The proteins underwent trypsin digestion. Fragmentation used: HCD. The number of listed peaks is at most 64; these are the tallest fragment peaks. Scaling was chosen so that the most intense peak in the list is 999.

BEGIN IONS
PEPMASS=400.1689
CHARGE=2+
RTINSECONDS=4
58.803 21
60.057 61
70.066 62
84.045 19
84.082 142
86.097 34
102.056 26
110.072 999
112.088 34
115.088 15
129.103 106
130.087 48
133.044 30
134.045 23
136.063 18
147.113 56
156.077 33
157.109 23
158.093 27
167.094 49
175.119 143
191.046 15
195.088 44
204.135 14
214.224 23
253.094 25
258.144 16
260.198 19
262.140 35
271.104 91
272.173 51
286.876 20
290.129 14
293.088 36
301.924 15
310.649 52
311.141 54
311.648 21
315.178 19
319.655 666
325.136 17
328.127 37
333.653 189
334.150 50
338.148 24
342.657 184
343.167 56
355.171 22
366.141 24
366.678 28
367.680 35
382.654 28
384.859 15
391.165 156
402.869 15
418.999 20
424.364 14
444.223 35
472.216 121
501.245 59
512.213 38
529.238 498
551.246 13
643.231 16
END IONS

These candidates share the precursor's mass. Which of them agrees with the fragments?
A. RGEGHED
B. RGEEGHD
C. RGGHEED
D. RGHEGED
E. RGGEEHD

RGEEGHD, listed as B.

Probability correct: 98%
Explained peaks: immonium E-H2O = 84.045, immonium E = 102.056, immonium H = 110.072, immonium R-NH3 = 112.088, y(1)+ = 134.045, int GH-CO = 167.094, int GH = 195.088, y(2)-H2O+ = 253.094, y(2)+ = 271.104, a(3)+ = 315.178, b(6)-NH3++ = 325.136, y(3)+ = 328.127, b(6)++ = 333.653, precursor-H2O++ = 391.165, a(4)+ = 444.223, b(4)+ = 472.216, a(5)+ = 501.245, b(5)-NH3+ = 512.213, b(5)+ = 529.238, y(6)+ = 643.231